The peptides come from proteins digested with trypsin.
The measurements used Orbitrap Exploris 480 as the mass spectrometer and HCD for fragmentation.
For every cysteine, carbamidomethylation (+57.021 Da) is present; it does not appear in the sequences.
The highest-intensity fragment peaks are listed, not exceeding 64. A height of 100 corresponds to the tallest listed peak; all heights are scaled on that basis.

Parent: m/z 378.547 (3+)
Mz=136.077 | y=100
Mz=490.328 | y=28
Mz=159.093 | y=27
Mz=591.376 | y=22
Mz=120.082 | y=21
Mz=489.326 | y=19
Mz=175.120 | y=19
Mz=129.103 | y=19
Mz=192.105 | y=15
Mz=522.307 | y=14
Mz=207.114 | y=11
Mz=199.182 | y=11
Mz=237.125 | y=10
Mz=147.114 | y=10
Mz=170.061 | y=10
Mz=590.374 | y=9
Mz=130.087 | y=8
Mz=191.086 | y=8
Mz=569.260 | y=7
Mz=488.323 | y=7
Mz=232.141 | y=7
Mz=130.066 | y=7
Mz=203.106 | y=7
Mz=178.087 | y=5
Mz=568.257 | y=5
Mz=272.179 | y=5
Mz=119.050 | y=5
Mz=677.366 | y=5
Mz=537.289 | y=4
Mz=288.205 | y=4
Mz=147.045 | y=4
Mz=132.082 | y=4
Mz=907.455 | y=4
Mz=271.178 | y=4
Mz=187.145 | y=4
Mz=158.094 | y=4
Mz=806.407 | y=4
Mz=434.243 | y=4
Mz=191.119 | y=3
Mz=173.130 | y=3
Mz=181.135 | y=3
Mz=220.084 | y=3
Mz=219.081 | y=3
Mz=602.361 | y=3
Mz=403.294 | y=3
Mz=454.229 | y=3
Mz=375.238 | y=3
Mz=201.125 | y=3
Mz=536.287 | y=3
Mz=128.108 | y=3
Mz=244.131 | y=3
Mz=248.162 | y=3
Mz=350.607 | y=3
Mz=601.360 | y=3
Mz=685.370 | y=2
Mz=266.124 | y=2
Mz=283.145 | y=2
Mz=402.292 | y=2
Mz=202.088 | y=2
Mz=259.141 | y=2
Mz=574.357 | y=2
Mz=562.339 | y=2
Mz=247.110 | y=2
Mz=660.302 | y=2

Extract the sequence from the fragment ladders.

Charge 3+ and m/z 378.547 put the neutral mass of the precursor at 1132.619 Da.

y ladder as read from the C-terminus, with water plus a proton (19.018) as the base:
y1 147.114: +128.096 = K
y2 248.162: +101.048 = T
y3 434.243: +186.081 = W
y4 562.339: +128.096 = K
y5 677.366: +115.027 = D
y6 806.407: +129.041 = E
y7 907.455: +101.048 = T
Intact peptide (MH+) less the final y ion: 226.17 = maybe L/I + L/I

Together the steps give <226.17>TEDKWTK, with each open stretch written as its mass.

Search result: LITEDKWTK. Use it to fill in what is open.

Gap 226.17 -> LI (226.168)
The peptide's calculated mass is 1132.613 Da.

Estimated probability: 0.99
Ions assigned:
ion	m/z
y1-H2O	129.103
y1-NH3	130.087
y1	147.114
Imm-W	159.093
a2	199.182
y2	248.162
y3	434.243
y7++	454.229
y4	562.339
y5	677.366
y6	806.407
y7	907.455